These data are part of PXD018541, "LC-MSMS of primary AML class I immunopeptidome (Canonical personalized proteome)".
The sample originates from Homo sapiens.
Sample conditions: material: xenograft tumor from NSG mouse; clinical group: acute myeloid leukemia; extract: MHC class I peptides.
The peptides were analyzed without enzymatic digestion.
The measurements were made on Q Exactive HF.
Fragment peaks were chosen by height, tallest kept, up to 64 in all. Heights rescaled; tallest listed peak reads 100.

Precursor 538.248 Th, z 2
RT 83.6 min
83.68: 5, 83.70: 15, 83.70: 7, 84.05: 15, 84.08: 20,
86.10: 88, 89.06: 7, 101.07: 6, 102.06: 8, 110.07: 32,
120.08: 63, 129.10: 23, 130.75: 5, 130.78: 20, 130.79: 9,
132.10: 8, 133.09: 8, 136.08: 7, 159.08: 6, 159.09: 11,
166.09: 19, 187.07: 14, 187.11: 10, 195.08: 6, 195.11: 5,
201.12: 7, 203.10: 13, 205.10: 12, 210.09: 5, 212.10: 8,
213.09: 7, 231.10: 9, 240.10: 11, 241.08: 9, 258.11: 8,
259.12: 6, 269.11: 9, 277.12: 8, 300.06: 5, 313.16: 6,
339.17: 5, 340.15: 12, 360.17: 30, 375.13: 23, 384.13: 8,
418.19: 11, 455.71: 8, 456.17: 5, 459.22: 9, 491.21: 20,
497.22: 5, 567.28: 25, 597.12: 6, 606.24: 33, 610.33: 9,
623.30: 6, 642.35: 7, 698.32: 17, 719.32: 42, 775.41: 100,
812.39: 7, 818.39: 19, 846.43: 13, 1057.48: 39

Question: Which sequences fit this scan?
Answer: QEVLDMHGF, firm, 99%

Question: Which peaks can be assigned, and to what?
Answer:
166.09,y(1) +F
360.17,y(3) +HG
491.21,y(4) +M
606.24,y(5) +D
719.32,y(6) +L
818.39,y(7) +V
258.11,b(2) +QE
455.71,b(8)^2
205.10,y(2)-H2O
240.10,b(2)-H2O
241.08,b(2)-NH3
339.17,b(3)-H2O
340.15,b(3)-NH3
567.28,b(5)-H2O
698.32,b(6)-H2O
418.19,b(7)-H2O^2
101.07,a(1)
269.11,MH internal
384.13,DMH internal
497.22,LDMH internal
84.05,imm(E-H2O)
86.10,imm(L/I)
102.06,imm(E)
110.07,imm(H)
120.08,imm(F)